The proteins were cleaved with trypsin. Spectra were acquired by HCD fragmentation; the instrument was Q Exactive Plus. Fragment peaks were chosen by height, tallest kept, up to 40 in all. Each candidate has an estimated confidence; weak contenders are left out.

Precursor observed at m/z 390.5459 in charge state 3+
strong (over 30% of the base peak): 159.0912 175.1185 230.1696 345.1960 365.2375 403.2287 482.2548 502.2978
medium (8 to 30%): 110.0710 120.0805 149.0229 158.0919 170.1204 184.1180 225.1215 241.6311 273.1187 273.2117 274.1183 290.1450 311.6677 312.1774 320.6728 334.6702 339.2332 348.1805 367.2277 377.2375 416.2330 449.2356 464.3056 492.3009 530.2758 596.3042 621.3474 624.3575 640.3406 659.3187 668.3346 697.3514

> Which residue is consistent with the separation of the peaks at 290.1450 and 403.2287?
The gap comes to 113.0837. The residue that fits is leucine or isoleucine (L/I), residue mass 113.0841.

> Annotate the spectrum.
175.12 = y1+, 290.15 = y2+, 403.23 = y3+, 502.30 = y4+, 367.23 = b1+, 184.12 = b1++, 482.25 = b2+, 241.63 = b2++, 668.33 = b3+, 334.67 = b3++, 158.09 = y1-NH3+, 273.12 = y2-NH3+, 339.23 = a1+, 640.34 = a3+, 110.07 = imm. H, 159.09 = imm. W, 230.17 = tag ion

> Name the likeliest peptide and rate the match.
[TMT6plex]-HDWVIDR
P(correct): 0.99